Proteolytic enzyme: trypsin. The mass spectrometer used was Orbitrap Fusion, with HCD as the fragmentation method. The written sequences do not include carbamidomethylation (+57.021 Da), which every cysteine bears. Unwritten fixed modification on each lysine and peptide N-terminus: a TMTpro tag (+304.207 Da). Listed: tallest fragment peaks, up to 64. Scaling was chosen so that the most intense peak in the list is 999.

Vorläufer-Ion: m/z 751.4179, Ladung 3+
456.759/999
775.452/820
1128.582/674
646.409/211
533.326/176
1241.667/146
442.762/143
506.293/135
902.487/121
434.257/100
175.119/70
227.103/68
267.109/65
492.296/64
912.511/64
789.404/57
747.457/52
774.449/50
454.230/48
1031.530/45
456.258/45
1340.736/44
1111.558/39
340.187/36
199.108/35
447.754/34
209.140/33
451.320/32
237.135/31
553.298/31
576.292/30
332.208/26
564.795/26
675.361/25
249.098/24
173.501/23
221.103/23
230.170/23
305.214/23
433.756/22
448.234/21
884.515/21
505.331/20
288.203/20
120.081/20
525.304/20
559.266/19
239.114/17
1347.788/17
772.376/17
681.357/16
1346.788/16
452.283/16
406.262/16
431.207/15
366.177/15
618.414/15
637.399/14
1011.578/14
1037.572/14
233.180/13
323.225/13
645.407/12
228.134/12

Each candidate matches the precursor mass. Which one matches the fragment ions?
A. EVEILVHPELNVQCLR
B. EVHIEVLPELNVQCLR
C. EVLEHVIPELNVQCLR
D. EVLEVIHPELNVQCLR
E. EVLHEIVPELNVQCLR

C - EVLEHVIPELNVQCLR. Tally of matched b and y ions: 13 for A, 18 for B, 20 for C, 14 for D and 16 for E.

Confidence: 99%
Marked peaks:
y1 175.119
int PE-28 199.108
int HV-28 209.140
int PE 227.103
int LN 228.134
int HV 237.135
int EH-28 239.114
int EH-18 249.098
int EH 267.109
y2 288.203
tag ion 305.214
int IPE 340.187
int EHV 366.177
a1 406.262
y3-17 431.207
b1 434.257
b5-18^2+ 447.754
y3 448.234
int PELN 454.230
b5^2+ 456.759
a2 505.331
b6^2+ 506.293
b2 533.326
int PELNV 553.298
y4-17 559.266
y9^2+ 564.795
y4 576.292
a3 618.414
b3 646.409
y5 675.361
int PELNVQ 681.357
a4 747.457
y6-17 772.376
b4 775.452
y6 789.404
a5 884.515
y7 902.487
b5 912.511
b6 1011.578
y8 1031.530
y9-17 1111.558
y9 1128.582
y10 1241.667
y11 1340.736